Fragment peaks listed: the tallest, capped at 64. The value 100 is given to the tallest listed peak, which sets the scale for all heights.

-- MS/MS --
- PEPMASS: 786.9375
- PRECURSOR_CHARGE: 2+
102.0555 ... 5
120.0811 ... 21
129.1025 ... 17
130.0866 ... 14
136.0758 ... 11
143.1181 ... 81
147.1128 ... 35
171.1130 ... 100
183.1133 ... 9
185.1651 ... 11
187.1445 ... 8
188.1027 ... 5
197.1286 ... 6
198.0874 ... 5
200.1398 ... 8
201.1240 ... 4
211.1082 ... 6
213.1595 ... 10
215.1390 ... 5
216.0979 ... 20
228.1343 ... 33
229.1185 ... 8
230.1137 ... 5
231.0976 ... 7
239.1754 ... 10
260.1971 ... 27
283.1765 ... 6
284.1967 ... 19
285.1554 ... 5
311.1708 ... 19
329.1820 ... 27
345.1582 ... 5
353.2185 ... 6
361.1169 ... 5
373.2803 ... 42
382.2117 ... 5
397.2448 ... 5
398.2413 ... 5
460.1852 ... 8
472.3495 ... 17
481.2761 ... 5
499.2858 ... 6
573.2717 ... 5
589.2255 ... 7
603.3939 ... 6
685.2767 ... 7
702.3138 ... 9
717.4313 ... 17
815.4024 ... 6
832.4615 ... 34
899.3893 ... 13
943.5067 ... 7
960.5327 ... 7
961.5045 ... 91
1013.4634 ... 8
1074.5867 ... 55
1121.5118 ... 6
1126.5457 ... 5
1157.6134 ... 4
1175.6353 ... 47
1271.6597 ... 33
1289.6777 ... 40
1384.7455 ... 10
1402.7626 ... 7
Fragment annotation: 147.1128 = y1, 260.1971 = y2, 373.2803 = y3, 472.3495 = y4, 603.3939 = y5, 717.4313 = y6, 832.4615 = y7, 961.5045 = y8, 1074.5867 = y9, 1175.6353 = y10, 1289.6777 = y11, 1402.7626 = y12, 171.1130 = b2, 284.1967 = b3, 398.2413 = b4, 499.2858 = b5, 129.1025 = y1-H2O, 130.0866 = y1-NH3, 1271.6597 = y11-H2O, 1384.7455 = y12-H2O, 481.2761 = b5-H2O, 143.1181 = a2, 185.1651 = int. VL-CO, 187.1445 = int. TL-CO, 188.1027 = int. NT-CO, 197.1286 = int. TL-H2O, 198.0874 = int. NT-H2O, 200.1398 = int. LN-CO, 213.1595 = int. VL, 215.1390 = int. TL, 216.0979 = int. NT, 228.1343 = int. LN, 311.1708 = int. LNT-H2O, 329.1820 = int. LNT, 345.1582 = int. NMV, 361.1169 = int. N(deam)NM, 460.1852 = int. N(deam)NMV, 102.0555 = immonium E
Potential peptides:
- AVLNTLEN(deam)NMVLLK - 0.95
Mass error: +0.7 ppm | Share of listed intensity explained: 82% | Bond coverage: 12 of 13 | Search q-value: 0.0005 | Source protein: Acetyl-CoA carboxylase, putative (Tb08.10K10.720, Q57YR7) | Residues: 894-907 | Taxon: Trypanosoma brucei | Observed mass: 1571.860 Da

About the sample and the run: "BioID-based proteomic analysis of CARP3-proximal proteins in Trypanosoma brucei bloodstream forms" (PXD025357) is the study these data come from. Species: Trypanosoma brucei. The protein sample was treated with trypsin for digestion. These spectra were measured on Q Exactive. Note that fragments of known charge are reported as if singly charged.